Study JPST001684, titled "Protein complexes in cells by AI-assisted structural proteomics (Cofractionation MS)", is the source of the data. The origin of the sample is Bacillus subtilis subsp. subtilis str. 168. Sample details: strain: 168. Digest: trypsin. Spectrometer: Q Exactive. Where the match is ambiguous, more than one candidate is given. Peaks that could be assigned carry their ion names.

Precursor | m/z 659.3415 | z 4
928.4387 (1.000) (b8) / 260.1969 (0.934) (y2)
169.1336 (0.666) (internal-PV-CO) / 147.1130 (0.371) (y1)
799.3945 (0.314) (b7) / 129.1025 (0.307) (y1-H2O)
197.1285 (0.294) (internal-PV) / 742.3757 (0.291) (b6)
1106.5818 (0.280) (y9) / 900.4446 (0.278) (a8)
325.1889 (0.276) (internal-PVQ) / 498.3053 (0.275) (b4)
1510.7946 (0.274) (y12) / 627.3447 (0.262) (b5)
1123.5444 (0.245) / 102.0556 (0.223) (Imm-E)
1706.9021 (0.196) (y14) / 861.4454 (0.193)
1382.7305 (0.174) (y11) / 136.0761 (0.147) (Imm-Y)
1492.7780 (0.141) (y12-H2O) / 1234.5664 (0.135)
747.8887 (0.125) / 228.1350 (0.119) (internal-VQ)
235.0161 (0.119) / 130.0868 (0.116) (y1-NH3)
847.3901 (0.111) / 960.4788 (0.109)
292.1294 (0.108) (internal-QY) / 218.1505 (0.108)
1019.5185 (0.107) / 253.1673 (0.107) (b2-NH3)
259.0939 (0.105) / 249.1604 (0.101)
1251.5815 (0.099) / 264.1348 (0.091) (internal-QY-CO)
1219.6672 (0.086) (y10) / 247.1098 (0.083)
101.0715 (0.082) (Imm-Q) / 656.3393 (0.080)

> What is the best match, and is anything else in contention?
LRLDEN(deam)GEPVQYISEYRPVDIK 99%

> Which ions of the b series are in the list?
b4, b5, b6, b7 and b8.

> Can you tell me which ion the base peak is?
m/z 928.4387 is b8: the first 8 residues (LRLDENGE), charge 1+.